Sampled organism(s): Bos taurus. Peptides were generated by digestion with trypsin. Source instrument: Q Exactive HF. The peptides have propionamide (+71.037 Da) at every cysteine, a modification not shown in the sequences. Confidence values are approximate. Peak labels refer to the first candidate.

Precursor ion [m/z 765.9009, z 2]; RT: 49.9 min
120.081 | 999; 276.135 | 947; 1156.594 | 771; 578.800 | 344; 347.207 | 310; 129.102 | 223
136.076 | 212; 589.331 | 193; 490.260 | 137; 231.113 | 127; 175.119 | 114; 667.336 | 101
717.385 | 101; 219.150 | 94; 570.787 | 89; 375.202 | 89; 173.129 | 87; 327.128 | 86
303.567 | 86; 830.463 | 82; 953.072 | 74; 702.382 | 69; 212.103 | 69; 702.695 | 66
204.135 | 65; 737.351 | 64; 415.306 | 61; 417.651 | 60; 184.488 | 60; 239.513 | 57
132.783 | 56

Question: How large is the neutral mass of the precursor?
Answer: Applying (m/z − 1.00728) × 2 yields 1529.787 Da.

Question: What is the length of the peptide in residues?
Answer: Its length is 15 residues.

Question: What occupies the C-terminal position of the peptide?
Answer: Lysine, i.e. K.

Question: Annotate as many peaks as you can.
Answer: 120.081 -> Imm-F; 129.102 -> y1-H2O; 204.135 -> y2; 212.103 -> int PN; 276.135 -> b3; 327.128 -> int PND; 347.207 -> a4; 375.202 -> b4; 490.260 -> y5; 578.800 -> y11²⁺; 589.331 -> y6; 667.336 -> int PNDLQV; 717.385 -> y7; 830.463 -> y8; 1156.594 -> y11

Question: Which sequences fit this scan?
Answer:
1) AGFVPNDLQVGQTGK	high